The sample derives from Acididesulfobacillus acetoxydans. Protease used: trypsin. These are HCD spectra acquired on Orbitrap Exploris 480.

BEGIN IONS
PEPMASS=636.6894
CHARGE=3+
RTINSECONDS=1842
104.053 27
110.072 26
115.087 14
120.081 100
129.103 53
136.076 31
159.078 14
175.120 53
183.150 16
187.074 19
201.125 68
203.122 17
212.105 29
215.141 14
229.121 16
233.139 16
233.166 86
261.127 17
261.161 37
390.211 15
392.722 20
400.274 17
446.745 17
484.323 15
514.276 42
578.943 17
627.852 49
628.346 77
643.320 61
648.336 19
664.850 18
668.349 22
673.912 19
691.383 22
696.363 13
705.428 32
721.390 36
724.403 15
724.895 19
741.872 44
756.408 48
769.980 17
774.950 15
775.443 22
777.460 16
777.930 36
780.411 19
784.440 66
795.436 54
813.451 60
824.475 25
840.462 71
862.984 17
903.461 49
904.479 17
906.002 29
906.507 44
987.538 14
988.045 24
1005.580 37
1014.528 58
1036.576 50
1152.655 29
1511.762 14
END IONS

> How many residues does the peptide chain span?
16 amino acid residues.

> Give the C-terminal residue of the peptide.
Arginine, i.e. R.

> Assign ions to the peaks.
175.12,y1
514.28,y4
643.32,y5
756.41,y6
903.46,y7
840.46,y14^2
229.12,b2
696.36,b6
795.44,b7
446.75,b8^2
1005.58,b9
1152.66,b10
201.13,a2
120.08,imm(F)

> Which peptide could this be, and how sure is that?
DIPDRVVPIFIENPQR, 99%